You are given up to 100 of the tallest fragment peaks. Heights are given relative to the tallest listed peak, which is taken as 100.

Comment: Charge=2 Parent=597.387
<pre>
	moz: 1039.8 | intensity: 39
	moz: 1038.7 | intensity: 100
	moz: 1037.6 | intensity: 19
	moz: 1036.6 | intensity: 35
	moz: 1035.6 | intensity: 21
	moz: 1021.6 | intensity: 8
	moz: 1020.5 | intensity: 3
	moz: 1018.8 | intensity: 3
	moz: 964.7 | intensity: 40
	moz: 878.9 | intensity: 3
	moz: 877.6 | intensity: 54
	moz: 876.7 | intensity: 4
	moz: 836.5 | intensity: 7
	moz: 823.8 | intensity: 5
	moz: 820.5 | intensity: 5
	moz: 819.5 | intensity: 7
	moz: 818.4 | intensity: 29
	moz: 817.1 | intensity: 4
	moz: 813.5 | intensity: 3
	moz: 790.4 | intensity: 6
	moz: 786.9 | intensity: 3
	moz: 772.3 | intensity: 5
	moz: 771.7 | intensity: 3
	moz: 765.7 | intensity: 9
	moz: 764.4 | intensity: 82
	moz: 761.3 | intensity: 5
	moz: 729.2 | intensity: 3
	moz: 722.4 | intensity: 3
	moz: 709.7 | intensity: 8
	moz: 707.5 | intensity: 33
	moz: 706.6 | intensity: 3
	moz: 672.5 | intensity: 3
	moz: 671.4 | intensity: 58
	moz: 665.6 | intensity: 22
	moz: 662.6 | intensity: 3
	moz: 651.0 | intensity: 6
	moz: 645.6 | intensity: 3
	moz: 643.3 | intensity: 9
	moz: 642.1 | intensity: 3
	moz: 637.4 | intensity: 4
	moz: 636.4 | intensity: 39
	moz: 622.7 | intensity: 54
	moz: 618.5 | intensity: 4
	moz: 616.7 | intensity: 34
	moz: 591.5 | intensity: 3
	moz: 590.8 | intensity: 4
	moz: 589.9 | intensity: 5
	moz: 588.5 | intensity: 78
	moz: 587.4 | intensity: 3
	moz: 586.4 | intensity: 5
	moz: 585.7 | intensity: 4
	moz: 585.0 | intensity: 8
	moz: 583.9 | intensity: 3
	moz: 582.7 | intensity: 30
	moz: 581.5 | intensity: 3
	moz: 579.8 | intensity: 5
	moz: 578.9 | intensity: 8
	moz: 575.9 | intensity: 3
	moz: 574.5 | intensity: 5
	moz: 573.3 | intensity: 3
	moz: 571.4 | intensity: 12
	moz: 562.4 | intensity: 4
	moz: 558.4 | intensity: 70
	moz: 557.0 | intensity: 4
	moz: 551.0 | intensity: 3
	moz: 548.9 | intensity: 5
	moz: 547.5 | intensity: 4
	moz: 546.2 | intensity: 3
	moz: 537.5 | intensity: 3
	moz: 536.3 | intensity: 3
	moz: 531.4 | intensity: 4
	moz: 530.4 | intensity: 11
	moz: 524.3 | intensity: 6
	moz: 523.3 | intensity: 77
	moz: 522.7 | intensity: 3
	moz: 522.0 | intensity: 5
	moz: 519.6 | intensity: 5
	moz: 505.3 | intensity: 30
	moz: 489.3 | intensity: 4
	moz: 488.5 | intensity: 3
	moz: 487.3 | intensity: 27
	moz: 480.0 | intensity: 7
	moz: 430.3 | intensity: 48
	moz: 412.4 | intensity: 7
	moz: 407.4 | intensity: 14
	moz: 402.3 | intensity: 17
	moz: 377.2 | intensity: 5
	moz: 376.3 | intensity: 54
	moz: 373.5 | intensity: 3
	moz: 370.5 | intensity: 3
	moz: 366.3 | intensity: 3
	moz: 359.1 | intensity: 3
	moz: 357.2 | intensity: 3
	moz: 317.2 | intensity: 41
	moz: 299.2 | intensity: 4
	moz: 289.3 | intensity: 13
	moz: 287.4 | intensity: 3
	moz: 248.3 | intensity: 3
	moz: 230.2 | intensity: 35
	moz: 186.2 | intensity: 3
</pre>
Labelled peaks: a1 (289.3); b1 (317.2); y1 (376.3); y1 isotope (377.2); a2 (402.3); b2-H2O (412.4); b2 (430.3); b3 (487.3); y2-H2O (505.3); y2 (523.3); y2 isotope (524.3); a4 (530.4); b4 (558.4); precursor-H2O++ (588.5); y3 (636.4); y3 isotope (637.4); b5 (671.4); b5 isotope (672.5); y4 (707.5); y5 (764.4); b6 (818.4); b6 isotope (819.5); y6 (877.6)
Best match: [+229.1629]-SLGAIFK[+229.1629]
Confidence in the match: very likely
Modified residues: a TMT 6/10/11-plex tag on the N-terminus and a TMT 6/10/11-plex tag on K7
Chemical formula: C51[13C]8H98N10[15N]2O13
Theoretical neutral mass: 1192.7585 Da
Matched intensity: 52%
Bonds covered: 6 of 6
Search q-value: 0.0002
Precursor neutral mass: 1192.759 Da
Residues the ladder does not order: none

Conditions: Sample source (organism): Paratrimastix pyriformis. Sample conditions: material: cells; tmt channels: differential centrifugation subcellular fractions (LOPIT). Digestion protease: trypsin. The spectra come from Orbitrap Fusion, and fragmentation was by CID. Expect fragment mass errors of up to 0.5 m/z.